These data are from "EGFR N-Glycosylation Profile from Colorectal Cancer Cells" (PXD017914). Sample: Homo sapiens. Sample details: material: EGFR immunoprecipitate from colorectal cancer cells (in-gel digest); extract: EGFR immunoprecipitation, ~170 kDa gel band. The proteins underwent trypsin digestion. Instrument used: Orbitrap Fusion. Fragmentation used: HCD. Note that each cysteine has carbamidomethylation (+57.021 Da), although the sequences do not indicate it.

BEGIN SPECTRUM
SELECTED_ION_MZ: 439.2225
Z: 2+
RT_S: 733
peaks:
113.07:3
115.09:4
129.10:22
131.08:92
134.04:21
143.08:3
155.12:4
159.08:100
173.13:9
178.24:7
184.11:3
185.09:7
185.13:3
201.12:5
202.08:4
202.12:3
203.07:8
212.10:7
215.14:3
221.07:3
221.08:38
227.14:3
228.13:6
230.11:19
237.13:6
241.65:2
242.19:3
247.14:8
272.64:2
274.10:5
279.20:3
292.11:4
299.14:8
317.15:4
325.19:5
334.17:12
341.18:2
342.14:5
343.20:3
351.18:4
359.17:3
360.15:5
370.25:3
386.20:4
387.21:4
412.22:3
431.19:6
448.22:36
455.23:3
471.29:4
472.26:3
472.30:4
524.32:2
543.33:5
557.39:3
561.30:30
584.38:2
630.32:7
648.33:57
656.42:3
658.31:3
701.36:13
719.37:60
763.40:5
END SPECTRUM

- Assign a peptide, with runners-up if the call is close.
  ASALSDASR
Estimated confidence: probable
Lower-ranked matches: -

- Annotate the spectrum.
  448.22 is y4; 648.33 is y6; 719.37 is y7; 159.08 is b2; 230.11 is b3; 343.20 is b4; 431.19 is y4-NH3; 630.32 is y6-H2O; 701.36 is y7-H2O; 351.18 is y7-H2O 2+; 212.10 is b3-H2O; 325.19 is b4-H2O; 412.22 is b5-H2O; 131.08 is a2; 202.12 is a3; 173.13 is int. LS-CO; 185.13 is int. AL; 201.12 is int. LS; 203.07 is int. SD; 274.10 is int. SDA

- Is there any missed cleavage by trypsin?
  There are none.